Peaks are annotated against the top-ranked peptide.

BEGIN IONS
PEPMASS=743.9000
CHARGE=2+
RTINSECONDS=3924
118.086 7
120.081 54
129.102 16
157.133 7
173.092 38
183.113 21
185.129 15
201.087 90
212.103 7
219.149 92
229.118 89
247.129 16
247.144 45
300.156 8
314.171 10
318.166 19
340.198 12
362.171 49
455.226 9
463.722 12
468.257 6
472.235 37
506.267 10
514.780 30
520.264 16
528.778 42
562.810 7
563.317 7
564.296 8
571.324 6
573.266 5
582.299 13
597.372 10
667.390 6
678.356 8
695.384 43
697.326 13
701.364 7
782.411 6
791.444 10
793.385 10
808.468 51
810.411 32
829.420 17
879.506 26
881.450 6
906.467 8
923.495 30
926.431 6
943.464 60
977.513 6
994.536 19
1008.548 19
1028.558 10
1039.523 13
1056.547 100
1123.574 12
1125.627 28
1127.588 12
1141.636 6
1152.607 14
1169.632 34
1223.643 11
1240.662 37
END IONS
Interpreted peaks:
| m/z | ion |
|---|---|
| 118.086 | y1 |
| 120.081 | imm F |
| 157.133 | internal IA-CO |
| 173.092 | internal AE-CO |
| 185.129 | internal IA |
| 201.087 | internal AE |
| 212.103 | internal PN |
| 219.149 | a2 |
| 229.118 | y2-H2O |
| 247.129 | y2 |
| 247.144 | b2 |
| 300.156 | y3-H2O |
| 314.171 | internal IAE |
| 318.166 | y3 |
| 340.198 | internal PNK |
| 362.171 | b3 |
| 455.226 | internal DPNK |
| 463.722 | b8-NH3(2+) |
| 468.257 | internal PNKQ |
| 472.235 | b8(2+) |
| 520.264 | b9-NH3(2+) |
| 528.778 | b9(2+) |
| 563.317 | y10(2+) |
| 573.266 | b5 |
| 582.299 | internal PNKQN |
| 695.384 | internal PNKQNL |
| 701.364 | b6 |
| 829.420 | b7 |
| 926.431 | b8-NH3 |
| 943.464 | b8 |
| 1028.558 | a9 |
| 1039.523 | b9-NH3 |
| 1056.547 | b9 |
| 1125.627 | y10 |
| 1141.636 | a10 |
| 1152.607 | b10-NH3 |
| 1169.632 | b10 |
| 1223.643 | b11-NH3 |
| 1240.662 | b11 |
ID: FVDPNKQNLIAEV
Estimated probability: 99%
Modified residues: none
Elemental formula: C67H107N17O21
Monoisotopic mass: 1485.7827 Da
Precursor mass error: +1.8 ppm
Cleavages seen: 10 of 12
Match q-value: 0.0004
Species: Homo sapiens
Observed mass: 1485.785 Da
Residues the ladder does not order: F1-V2, P4-N5

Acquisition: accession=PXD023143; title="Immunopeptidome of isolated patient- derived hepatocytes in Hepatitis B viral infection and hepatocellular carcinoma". Sampled organism(s): Homo sapiens. Conditions of this sample: extract: HLA-I bound peptides (immunoprecipitation). The analysis was done without digesting the sample with a protease. Fragment spectra were generated by HCD and measured on Orbitrap Fusion Lumos.